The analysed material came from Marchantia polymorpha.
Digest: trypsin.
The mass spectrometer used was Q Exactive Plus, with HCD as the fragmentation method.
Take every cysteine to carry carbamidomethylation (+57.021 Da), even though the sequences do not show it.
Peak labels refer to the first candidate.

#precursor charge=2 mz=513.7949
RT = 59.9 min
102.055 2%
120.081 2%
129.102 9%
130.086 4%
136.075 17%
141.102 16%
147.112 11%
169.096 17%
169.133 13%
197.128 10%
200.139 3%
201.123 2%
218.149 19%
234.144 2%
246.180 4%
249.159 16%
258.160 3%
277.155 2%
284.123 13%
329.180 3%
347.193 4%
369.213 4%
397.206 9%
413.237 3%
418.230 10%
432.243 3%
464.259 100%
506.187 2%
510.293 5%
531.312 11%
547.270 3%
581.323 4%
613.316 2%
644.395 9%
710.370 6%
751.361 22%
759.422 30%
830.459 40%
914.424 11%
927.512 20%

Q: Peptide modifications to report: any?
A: No, nothing to report.

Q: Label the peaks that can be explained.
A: 147.112 is y1 +K; 218.149 is y2 +A; 347.193 is y3 +E; 418.230 is y4 +A; 531.312 is y5 +L; 644.395 is y6 +L; 759.422 is y7 +D; 830.459 is y8 +A; 927.512 is y9 +P; 464.259 is y9++; 197.128 is b2 +VP; 129.102 is y1-H2O; 130.086 is y1-NH3; 200.139 is y2-H2O; 201.123 is y2-NH3; 329.180 is y3-H2O; 169.133 is a2; 141.102 is PA-CO internal; 169.096 is PA internal; 284.123 is PAD internal; 397.206 is PADL internal; 413.237 is ADLL internal; 510.293 is PADLL internal; 102.055 is E immonium

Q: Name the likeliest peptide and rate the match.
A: VPADLLAEAK
Confidence: very high
Likely co-fragmented peptide: IYGFDGEVK (2+, m/z 514.26): 246.180 is y2; 277.155 is b2; 432.243 is y4; 547.270 is y5; 751.361 is y7; 914.424 is y8